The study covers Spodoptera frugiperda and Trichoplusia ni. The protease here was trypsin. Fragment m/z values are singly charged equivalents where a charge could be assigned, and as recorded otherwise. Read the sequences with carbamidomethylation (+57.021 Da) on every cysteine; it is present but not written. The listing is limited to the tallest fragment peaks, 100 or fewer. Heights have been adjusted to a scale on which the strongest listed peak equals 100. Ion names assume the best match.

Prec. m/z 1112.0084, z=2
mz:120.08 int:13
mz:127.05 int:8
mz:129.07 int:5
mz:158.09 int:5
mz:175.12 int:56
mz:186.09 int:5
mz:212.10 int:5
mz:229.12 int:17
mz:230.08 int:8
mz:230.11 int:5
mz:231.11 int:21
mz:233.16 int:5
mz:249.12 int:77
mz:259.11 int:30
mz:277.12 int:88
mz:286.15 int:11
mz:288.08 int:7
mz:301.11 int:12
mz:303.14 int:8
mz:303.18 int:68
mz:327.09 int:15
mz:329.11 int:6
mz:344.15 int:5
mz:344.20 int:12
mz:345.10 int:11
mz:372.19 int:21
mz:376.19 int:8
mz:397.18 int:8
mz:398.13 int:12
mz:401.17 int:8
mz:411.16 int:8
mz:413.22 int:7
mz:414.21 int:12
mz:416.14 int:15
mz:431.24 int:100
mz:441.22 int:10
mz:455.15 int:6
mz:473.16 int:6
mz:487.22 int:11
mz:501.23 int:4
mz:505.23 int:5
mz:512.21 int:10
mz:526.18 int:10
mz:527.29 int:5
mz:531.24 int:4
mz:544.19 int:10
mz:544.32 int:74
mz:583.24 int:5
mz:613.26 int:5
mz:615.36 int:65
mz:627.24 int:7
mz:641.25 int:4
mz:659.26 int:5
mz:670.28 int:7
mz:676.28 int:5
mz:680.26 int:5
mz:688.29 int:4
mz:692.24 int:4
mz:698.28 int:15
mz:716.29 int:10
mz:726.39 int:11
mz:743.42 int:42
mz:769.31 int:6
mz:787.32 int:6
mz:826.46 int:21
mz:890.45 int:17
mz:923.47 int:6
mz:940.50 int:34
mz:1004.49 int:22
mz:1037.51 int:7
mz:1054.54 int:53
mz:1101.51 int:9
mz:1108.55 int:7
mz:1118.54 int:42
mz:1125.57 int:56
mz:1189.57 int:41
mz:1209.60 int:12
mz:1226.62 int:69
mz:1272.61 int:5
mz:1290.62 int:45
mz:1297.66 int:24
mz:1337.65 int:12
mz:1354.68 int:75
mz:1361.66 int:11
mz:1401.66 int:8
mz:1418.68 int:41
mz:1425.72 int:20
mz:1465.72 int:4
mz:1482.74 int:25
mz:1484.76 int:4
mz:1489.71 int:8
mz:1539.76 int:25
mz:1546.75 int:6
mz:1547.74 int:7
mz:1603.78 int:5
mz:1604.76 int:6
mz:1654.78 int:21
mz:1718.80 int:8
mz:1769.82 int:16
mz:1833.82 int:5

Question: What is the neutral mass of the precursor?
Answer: M = (m/z − 1.00728) × 2 = 2222.002 Da.

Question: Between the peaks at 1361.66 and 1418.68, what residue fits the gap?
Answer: The residue mass of glycine (G) is 57.02, which matches the gap of 57.02.

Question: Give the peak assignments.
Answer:
175.12 → y1 +R
303.18 → y2 +Q
431.24 → y3 +Q
544.32 → y4 +L
615.36 → y5 +A
743.42 → y6 +Q
890.45 → y7 +M(ox)
1004.49 → y8 +N
1118.54 → y9 +N
1189.57 → y10 +A
1290.62 → y11 +T
1361.66 → y12 +A
1418.68 → y13 +G
1489.71 → y14 +A
1546.75 → y15 +G
1718.80 → y17 +N(deam)G
1833.82 → y18 +D
277.12 → b2 +EF
505.23 → b4 +ID
158.09 → y1-NH3
286.15 → y2-NH3
413.22 → y3-H2O
414.21 → y3-NH3
527.29 → y4-NH3
726.39 → y6-NH3
940.50 → y8-CH4SO
1054.54 → y9-CH4SO
1101.51 → y9-NH3
1125.57 → y10-CH4SO
1226.62 → y11-CH4SO
1272.61 → y11-H2O
1297.66 → y12-CH4SO
1354.68 → y13-CH4SO
1401.66 → y13-NH3
1425.72 → y14-CH4SO
1482.74 → y15-CH4SO
1539.76 → y16-CH4SO
1654.78 → y17-CH4SO
1769.82 → y18-CH4SO
259.11 → b2-H2O
372.19 → b3-H2O
487.22 → b4-H2O
716.29 → b7-H2O
787.32 → b8-H2O
249.12 → a2
129.07 → internal-GA
186.09 → internal-AN
212.10 → internal-GAT-H2O
229.12 → internal-ID
230.08 → internal-N(deam)GG
230.11 → internal-GAT
288.08 → internal-DN(deam)G
301.11 → internal-N(deam)GGA
344.15 → internal-IDN(deam)
345.10 → internal-DN(deam)GG
376.19 → internal-FID
401.17 → internal-IDN(deam)G
120.08 → imm(F)
1547.74 → y15+i

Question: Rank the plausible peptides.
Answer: EFIDN(deam)GGAGATANNM(ox)QALQQR (98%)

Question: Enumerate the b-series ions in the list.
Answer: b2 and b4.